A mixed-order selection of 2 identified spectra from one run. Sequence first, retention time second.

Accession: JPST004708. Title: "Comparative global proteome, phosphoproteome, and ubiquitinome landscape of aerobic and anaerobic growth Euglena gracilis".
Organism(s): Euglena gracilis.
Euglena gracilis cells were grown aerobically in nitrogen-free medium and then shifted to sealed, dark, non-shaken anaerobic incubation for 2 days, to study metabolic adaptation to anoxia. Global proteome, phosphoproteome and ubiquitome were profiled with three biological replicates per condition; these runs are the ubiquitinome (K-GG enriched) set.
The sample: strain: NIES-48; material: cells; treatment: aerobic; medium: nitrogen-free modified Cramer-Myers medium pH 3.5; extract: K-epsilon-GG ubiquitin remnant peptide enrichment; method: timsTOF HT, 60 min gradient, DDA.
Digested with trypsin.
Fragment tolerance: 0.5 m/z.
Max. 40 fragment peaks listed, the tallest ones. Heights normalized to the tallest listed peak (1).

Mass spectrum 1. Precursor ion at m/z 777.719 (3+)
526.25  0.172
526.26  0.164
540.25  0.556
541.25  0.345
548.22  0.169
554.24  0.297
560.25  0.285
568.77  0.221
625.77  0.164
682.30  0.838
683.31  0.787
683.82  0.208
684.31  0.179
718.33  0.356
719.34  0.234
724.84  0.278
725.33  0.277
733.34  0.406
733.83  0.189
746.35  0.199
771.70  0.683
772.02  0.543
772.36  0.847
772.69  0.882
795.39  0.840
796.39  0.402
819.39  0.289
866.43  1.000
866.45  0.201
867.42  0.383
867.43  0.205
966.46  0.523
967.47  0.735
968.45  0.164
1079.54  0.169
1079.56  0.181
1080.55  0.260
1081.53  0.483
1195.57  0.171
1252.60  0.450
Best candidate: GLK(gg)M(ox)SATFIGNNTAIQEMFK
Posterior probability: 0.99
Peak labels:
540.25	b9^2+
554.24	y4
560.25	b4
568.77	b10^2+
625.77	b11^2+
682.30	y5
683.82	y12^2+
718.33	b6
724.84	b13-NH3^2+ or b13-H2O^2+
733.34	b13^2+
771.70	precursor-H2O^3+
795.39	y6
796.39	y6 iso1
819.39	b7
866.43	y7
966.46	b8
967.47	y8
968.45	y8 iso1
1079.56	b9
1081.53	y9
1195.57	y10
1252.60	y11
Eluted at 44.3 min

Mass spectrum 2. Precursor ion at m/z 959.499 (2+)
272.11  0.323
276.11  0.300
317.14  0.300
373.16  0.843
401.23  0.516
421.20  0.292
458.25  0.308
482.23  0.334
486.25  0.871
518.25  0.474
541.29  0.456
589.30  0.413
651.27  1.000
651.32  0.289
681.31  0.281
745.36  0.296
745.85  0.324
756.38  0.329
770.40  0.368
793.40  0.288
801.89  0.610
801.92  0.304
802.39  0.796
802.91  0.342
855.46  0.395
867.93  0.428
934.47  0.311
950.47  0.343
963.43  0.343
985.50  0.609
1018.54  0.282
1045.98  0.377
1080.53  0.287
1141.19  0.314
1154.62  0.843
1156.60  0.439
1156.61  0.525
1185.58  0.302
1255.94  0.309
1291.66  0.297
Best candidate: LAMIGMFGLEVQSHVTGK
Posterior probability: 0.99
Peak labels:
401.23	a4
458.25	a5
486.25	b5
541.29	y5
589.30	a6
651.27	y12^2+
745.85	y14^2+
756.38	y7
793.40	a8
802.39	y15^2+
855.46	y8
867.93	y16^2+
934.47	b9
950.47	precursor-H2O^2+
1080.53	y10-NH3
1154.62	y11
Eluted at 54.6 min